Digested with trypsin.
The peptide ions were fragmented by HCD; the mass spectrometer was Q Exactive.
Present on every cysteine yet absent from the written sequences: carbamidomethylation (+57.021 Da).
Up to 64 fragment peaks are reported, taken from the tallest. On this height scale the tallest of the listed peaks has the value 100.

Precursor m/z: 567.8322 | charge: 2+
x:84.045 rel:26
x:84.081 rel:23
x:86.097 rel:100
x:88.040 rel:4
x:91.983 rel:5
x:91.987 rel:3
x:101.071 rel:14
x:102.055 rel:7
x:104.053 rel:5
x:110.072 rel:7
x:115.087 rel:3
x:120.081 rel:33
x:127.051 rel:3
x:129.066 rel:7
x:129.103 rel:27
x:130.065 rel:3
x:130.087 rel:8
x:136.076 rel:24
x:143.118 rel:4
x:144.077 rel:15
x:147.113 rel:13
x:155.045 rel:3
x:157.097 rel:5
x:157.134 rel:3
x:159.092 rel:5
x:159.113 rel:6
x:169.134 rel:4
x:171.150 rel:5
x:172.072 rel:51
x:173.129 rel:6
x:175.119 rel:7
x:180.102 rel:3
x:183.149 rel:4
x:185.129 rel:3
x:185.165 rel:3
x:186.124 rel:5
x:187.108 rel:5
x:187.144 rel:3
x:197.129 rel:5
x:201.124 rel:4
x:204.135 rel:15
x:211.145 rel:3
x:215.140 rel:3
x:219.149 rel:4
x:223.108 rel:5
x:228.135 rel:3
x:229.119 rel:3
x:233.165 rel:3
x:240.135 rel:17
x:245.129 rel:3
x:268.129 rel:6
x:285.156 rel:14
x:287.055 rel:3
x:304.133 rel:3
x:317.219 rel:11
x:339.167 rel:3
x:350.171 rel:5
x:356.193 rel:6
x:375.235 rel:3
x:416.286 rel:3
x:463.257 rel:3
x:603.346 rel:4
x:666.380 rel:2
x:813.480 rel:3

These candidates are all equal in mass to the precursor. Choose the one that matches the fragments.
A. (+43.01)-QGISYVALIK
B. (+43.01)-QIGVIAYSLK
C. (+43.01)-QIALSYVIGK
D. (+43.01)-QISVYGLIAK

C, namely (+43.01)-QIALSYVIGK. Ion matches (b and y): 2 for A, 3 for B, 8 for C and 3 for D.

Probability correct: 90%
Assigned peaks:
| m/z | ion |
|---|---|
| 147.113 | y1 |
| 204.135 | y2 |
| 317.219 | y3 |
| 416.286 | y4 |
| 666.380 | y6 |
| 172.072 | b1 |
| 285.156 | b2 |
| 356.193 | b3 |
| 129.103 | y1-H2O |
| 130.087 | y1-NH3 |
| 186.124 | y2-H2O |
| 187.108 | y2-NH3 |
| 268.129 | b2-NH3 |
| 339.167 | b3-NH3 |
| 144.077 | a1 |
| 157.134 | int IA-CO |
| 173.129 | int LS-CO |
| 185.129 | int IA |
| 201.124 | int LS |
| 350.171 | int SYV |
| 463.257 | int LSYV |
| 84.045 | imm. Q-NH3 |
| 84.081 | imm. K-NH3 |
| 86.097 | imm. L/I |
| 101.071 | imm. Q |
| 136.076 | imm. Y |